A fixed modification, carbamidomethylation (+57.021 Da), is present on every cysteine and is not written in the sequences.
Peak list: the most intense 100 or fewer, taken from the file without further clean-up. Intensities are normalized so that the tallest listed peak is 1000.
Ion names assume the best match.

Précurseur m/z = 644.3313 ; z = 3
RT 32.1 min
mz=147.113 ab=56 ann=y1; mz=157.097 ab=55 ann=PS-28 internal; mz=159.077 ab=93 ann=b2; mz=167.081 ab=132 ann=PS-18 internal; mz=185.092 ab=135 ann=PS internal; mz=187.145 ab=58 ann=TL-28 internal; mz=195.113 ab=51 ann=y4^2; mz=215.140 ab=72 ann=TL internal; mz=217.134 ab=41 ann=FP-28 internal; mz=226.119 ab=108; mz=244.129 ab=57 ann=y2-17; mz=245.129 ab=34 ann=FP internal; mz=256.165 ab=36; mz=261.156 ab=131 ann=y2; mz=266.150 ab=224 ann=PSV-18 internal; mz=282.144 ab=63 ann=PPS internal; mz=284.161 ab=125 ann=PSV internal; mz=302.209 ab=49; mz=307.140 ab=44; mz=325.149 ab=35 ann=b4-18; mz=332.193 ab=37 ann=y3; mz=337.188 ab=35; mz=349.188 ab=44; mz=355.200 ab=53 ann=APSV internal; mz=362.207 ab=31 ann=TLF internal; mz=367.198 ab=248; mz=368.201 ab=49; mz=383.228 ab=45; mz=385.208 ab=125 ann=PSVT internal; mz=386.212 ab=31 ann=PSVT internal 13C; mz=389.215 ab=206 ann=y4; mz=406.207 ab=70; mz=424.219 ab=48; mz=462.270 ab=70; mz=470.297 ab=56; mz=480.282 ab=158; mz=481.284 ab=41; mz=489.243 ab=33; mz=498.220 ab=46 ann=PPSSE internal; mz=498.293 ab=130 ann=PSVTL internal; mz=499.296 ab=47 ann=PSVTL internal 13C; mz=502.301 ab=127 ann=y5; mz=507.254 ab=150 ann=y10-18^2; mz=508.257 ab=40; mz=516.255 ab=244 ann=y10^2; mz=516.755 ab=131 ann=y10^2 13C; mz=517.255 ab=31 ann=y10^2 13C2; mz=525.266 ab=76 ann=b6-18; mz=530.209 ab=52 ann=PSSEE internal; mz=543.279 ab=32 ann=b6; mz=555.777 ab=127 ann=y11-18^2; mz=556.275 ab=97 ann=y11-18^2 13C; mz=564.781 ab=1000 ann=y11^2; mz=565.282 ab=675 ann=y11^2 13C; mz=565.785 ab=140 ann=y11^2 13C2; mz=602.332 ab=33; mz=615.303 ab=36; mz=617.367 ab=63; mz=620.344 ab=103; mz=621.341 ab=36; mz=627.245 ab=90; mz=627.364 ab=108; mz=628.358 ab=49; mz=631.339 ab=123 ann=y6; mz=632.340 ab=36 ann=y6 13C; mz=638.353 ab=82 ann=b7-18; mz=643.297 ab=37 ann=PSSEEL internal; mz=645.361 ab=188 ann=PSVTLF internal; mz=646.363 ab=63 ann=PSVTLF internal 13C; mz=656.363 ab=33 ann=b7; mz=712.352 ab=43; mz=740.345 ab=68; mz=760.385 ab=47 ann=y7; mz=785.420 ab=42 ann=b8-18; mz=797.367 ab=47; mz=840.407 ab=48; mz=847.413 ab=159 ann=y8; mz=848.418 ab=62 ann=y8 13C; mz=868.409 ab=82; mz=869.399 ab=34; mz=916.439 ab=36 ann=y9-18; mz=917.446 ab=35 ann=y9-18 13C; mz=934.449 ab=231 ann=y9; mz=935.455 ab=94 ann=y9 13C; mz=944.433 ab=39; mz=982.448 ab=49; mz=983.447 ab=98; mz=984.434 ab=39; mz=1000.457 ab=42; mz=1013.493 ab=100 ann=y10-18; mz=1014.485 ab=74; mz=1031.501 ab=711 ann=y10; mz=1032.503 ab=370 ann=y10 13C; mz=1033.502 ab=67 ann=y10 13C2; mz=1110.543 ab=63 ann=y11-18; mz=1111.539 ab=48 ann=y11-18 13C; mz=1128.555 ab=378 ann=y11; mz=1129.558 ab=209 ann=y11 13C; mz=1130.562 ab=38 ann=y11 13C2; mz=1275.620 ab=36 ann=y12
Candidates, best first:
1) SAPSVTLFPPSSEELGANK (0.99)
Chemical formula: C85H135N21O30
Calculated mass: 1929.9684 Da
Error: +1.9 ppm
Bonds covered: 14 of 18
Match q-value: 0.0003
Order taken from the database: S1-A2, P3-T6

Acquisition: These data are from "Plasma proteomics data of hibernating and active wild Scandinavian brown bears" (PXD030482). The sample was taken from Ursus arctos arctos. EDTA plasma denatured with deoxycholate, reduced, alkylated, 50K MWCO filtration, permeate trypsin digested, StageTip desalted; nanoLC (C18, 60 min gradient) Q Exactive HF, data-dependent top-20 HCD, positive mode. Sample conditions: material: blood plasma (EDTA); extract: 50K MWCO filter permeate. The sample was digested using trypsin. Fragmentation by HCD; spectra measured on Q Exactive HF.